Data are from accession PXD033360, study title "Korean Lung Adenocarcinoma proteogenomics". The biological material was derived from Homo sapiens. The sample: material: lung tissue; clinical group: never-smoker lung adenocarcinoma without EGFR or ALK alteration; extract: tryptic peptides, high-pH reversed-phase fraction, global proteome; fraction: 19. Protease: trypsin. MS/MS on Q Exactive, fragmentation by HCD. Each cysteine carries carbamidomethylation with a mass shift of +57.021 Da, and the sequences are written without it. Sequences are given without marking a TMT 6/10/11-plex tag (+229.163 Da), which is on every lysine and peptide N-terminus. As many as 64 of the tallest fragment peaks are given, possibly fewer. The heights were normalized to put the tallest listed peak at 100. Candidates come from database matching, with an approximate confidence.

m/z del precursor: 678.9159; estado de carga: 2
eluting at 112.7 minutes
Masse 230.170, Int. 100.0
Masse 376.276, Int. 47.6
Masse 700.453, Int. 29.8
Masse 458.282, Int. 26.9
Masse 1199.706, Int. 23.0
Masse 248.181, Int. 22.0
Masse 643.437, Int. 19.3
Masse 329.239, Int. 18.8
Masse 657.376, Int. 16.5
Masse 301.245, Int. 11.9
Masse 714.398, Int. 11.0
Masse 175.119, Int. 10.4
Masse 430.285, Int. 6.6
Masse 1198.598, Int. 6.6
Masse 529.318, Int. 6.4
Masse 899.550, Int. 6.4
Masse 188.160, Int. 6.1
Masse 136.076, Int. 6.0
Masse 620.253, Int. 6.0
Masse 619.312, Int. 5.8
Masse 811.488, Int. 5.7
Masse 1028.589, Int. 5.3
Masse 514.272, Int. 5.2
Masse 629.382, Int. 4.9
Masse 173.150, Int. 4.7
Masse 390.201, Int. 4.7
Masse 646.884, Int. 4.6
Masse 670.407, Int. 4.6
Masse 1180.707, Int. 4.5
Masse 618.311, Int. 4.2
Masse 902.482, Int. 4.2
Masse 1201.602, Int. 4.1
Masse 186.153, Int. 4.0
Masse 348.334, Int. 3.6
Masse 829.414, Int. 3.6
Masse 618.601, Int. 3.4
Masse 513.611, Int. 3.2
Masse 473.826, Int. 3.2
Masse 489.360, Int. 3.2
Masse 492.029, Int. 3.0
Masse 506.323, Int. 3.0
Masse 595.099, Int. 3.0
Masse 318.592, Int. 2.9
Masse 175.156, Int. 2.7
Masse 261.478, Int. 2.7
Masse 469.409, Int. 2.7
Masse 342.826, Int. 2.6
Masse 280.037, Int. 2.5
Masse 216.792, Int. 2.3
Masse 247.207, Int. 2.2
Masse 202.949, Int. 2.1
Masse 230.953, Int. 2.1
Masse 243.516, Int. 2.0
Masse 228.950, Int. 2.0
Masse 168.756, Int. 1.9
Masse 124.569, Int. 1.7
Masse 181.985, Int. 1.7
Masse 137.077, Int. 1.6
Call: VQ(deam)AQGPGLK [99%]
Modified residues: deamidation on Q2; Elemental formula: C55[13C]8H107N13[15N]2O17; Calculated monoisotopic mass: 1355.8178 Da; Error: -0.4 ppm; Share of listed intensity explained: 63%; Backbone bonds with an ion: 7 of 8; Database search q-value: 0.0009; From protein: Filamin-B (FLNB, O75369); Protein's organism: Homo sapiens; Neutral mass: 1355.817 Da; Order taken from the database: P6-G7
Ions assigned:
ion	m/z
intact tag	230.170
a1	301.245
b1	329.239
y1	376.276
a2	430.285
b2	458.282
y2	489.360
b3	529.318
a4	629.382
y4	643.437
b4	657.376
precursor-NH3^2	670.407
y5	700.453
b5	714.398
y6-NH3	811.488
y7	899.550
y8	1028.589